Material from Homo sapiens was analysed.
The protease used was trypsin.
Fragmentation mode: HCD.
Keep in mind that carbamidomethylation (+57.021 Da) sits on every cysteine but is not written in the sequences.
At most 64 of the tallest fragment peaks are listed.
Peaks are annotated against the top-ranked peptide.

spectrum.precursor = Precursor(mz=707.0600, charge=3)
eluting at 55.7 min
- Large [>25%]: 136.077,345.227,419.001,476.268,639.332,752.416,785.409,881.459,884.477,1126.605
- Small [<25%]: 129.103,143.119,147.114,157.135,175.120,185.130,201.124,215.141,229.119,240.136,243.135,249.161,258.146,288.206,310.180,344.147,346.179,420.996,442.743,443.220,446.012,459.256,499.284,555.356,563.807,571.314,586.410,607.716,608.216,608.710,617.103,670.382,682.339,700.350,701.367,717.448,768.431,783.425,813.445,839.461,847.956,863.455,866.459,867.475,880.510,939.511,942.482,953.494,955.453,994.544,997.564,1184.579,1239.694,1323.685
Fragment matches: 175.120 -> y1, 288.206 -> y2, 345.227 -> y3, 476.268 -> y4, 639.332 -> y5, 752.416 -> y6, 881.459 -> y7, 994.544 -> y8, 939.511 -> y16++, 863.455 -> y7-H2O, 813.445 -> b14-H2O++, 157.135 -> internal AI-CO, 185.130 -> internal AI, 201.124 -> internal ID-CO, 215.141 -> internal IE-CO, 229.119 -> internal ID, 240.136 -> internal EK-H2O, 243.135 -> internal IE, 258.146 -> internal EK, 344.147 -> internal IDD, 136.077 -> Imm-Y
Candidates, best first:
1. [Acetyl]-AKAIEKIDDVLELYMGIR (0.99)
PTMs: acetylation on the N-terminus | Chemical formula: C95H159N23O29S | Calculated mass: 2118.1395 Da | Matched intensity: 51% | Backbone bonds with an ion: 9 of 17 | Protein match: PDZ domain-containing protein GIPC2 (GIPC2, Q8TF65) | Protein positions: 244-261 | Taxon: Homo sapiens | Order not fixed by the main ion series: A1-K2, A3-V10